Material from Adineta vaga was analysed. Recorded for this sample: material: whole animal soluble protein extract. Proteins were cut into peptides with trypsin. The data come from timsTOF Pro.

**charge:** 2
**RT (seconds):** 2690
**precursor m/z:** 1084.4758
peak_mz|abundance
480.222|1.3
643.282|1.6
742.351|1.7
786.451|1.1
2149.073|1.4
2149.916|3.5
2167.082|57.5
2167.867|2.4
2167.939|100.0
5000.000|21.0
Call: HNDIYVC[+57.0215]C[+57.0215]MGQTNMVTPK
Chance of being right: 60%
Labelled peaks: 480.222 b(4) | 643.282 b(5) | 742.351 b(6) | 2167.939 precursor